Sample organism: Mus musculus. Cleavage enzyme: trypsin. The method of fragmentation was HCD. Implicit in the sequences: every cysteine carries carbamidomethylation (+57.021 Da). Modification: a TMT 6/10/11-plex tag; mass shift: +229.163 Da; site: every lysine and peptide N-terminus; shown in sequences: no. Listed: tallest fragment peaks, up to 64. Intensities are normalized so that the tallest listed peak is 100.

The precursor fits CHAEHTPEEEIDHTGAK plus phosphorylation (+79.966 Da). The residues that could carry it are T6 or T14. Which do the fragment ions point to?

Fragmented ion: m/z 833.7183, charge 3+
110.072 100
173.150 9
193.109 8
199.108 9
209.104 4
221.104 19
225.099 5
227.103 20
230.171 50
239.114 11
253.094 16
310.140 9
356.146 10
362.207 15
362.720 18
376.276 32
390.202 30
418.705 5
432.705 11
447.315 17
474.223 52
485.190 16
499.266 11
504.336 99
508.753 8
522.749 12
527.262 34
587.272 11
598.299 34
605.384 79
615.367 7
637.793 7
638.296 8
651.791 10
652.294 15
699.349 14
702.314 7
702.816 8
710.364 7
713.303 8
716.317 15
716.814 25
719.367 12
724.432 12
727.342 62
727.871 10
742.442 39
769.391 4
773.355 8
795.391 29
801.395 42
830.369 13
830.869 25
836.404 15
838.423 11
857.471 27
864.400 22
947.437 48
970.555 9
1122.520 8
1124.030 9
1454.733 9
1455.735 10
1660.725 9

The site of modification is T6; the peptide is CHAEHT(ph)PEEEIDHTGAK. A fit to y4 at 605.384, y5 at 742.442 and y6 at 857.471 is obtained with T6 and not with T14.

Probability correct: 99%
Explained peaks: immonium H = 110.072, PE-CO internal = 199.108, HA internal = 209.104, HT-H2O internal = 221.104, DH-CO internal = 225.099, PE internal = 227.103, tag ion = 230.171, HT internal = 239.114, DH internal = 253.094, PEE internal = 356.146, a1 = 362.207, y5-H2O^2+ = 362.720, y1 = 376.276, b1 = 390.202, b5^2+ = 432.705, y2 = 447.315, b6-H3PO4^2+ = 474.223, PEEE internal = 485.190, a2 = 499.266, y3 = 504.336, b7-H3PO4^2+ = 522.749, b2 = 527.262, b8-H3PO4^2+ = 587.272, b3 = 598.299, y4 = 605.384, b9-H3PO4^2+ = 651.791, b9-H3PO4^2+ isotope = 652.294, a4 = 699.349, PEEEID internal = 713.303, b10-H3PO4^2+ = 716.317, b10-H3PO4^2+ isotope = 716.814, y5-H2O = 724.432, b4 = 727.342, y11^2+ = 727.871, y5 = 742.442, y12-H3PO4^2+ = 769.391, b12-H3PO4^2+ = 830.369, b12-H3PO4^2+ isotope = 830.869, a5 = 836.404, y6 = 857.471, b5 = 864.400, b6-H3PO4 = 947.437, y7 = 970.555, y11 = 1454.733, y11 isotope = 1455.735